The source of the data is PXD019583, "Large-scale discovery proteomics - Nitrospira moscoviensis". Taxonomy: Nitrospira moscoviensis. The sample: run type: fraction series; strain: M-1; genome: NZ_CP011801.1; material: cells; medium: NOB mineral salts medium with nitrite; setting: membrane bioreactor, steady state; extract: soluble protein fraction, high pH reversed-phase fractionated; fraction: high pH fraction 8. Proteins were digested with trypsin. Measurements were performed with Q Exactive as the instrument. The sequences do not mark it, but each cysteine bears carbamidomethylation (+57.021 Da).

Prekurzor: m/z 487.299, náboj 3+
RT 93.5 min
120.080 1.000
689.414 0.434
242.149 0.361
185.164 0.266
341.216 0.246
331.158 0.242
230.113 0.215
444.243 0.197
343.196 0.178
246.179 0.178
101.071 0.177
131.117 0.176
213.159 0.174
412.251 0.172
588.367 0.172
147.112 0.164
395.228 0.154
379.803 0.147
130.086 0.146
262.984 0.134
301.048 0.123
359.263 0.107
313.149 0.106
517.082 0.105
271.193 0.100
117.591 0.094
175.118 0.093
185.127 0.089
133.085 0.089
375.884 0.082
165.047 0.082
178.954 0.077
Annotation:
| m/z | ion |
|---|---|
| 147.112 | y1 |
| 246.179 | y2 |
| 359.263 | y3 |
| 588.367 | y5 |
| 689.414 | y6 |
| 242.149 | b2 |
| 341.216 | b3 |
| 130.086 | y1-NH3 |
| 185.127 | internal LA |
| 185.164 | internal VL-CO |
| 213.159 | internal VL |
| 230.113 | internal TQ |
| 313.149 | internal TTQ-H2O |
| 331.158 | internal TTQ |
| 343.196 | internal TQL |
| 412.251 | internal QVLA |
| 444.243 | internal TTQL |
| 101.071 | Q immonium |
| 120.080 | F immonium |
Best hit: LQVLAFVTTQLVK 99%
Modified residues: none
Calculated mass: 1458.8810 Da
Matched intensity: 76%
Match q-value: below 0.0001
Protein: Putative Nitrite oxidoreductase, cytochrome c containing membrane subunit (NITMOv2_3640, A0A0K2GHE3)
Position in protein: 146-158
Protein's organism: Nitrospira moscoviensis